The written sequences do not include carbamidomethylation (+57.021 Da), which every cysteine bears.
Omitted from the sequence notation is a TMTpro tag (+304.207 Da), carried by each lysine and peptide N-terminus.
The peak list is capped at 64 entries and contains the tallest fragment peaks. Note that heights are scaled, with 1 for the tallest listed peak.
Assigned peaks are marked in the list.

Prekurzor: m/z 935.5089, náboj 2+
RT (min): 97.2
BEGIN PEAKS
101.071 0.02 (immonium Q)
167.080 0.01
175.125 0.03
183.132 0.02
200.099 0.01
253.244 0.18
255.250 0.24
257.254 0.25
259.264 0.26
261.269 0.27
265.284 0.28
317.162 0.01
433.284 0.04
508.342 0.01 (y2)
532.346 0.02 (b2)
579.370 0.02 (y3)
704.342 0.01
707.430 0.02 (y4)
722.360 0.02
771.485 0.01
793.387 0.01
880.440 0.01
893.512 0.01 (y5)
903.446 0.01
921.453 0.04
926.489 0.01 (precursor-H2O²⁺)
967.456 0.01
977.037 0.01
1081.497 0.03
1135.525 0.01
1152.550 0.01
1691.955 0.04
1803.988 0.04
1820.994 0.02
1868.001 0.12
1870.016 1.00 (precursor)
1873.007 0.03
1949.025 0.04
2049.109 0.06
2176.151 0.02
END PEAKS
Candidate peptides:
* QVADQMWQAGK (confidence 90%)
Mods: only the fixed ones
Formula: C70[13C]14H134N18[15N]4O23S
Calculated mass: 1869.0064 Da
Bonds covered: 5 of 10
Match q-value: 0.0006
Residues whose order the peaks leave open: Q1-V2, A3-M6, G10-K11
Likely co-fragmented peptide: QSGQTDPLQKEEVQAGVDAANSSAQQYQR (4+, m/z 936.24): 793.387 y6, 921.453 b6, 967.456 y8, 1081.497 y9, 1691.955 b10, 1820.994 b11, 2049.109 b13

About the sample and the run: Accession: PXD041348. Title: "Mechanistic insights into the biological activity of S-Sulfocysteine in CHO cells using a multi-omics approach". The analysed material came from Cricetulus griseus. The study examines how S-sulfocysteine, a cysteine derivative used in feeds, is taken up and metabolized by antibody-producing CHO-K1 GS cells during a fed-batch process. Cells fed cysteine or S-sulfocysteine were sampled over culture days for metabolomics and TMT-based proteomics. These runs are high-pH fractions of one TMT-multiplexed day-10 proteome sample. Conditions of this sample: run type: fraction series; strain: CHO-K1 GS; material: cells; extract: tryptic peptides, high pH reversed-phase fraction; fraction: fraction 3. Proteolytic enzyme: trypsin. Which instrument? timsTOF Pro.